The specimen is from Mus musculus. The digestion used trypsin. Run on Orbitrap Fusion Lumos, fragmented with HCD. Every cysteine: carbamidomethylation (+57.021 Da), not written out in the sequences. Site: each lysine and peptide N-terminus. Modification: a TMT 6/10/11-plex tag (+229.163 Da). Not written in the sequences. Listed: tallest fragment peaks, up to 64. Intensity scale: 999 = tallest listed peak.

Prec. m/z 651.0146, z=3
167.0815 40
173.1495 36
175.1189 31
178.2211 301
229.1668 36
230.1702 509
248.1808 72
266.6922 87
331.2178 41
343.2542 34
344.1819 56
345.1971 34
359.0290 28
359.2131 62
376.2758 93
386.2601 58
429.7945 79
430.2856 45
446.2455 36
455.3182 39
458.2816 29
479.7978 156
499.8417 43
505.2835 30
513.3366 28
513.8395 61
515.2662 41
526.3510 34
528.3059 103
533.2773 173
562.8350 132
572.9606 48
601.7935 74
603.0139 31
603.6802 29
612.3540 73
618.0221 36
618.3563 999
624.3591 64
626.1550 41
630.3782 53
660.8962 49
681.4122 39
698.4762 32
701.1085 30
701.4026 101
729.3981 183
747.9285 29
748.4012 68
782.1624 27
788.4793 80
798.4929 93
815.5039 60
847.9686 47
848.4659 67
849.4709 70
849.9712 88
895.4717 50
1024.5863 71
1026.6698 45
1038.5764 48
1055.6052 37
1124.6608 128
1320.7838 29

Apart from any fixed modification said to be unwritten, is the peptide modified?
Yes, the peptide has phosphorylation on S7.

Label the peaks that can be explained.
m/z 376.2758: y1+
m/z 266.6922: y2++
m/z 479.7978: y6++
m/z 359.2131: b1+
m/z 446.2455: b2+
m/z 533.2773: b3+
m/z 729.3981: b5+
m/z 630.3782: y3-NH3+
m/z 1124.6608: y8-H3PO4+
m/z 562.8350: y8-H3PO4++
m/z 1320.7838: y10-H3PO4+
m/z 660.8962: y10-H3PO4++
m/z 747.9285: y12-H3PO4++
m/z 515.2662: b3-H2O+
m/z 895.4717: b7-H3PO4+
m/z 331.2178: a1+
m/z 505.2835: a3+
m/z 701.4026: a5+
m/z 618.3563: parent-H3PO4+++
m/z 230.1702: whole tag

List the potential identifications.
#1 ESSPVPS(+79.97)PTLDRK (0.99)

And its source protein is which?
Spectrin beta chain, non-erythrocytic 1 (Sptbn1, Q62261), residues 2162 to 2174.

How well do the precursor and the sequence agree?
The expected m/z is 651.0149, making the error -0.5 ppm.

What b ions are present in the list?
b1, b2, b3 and b5.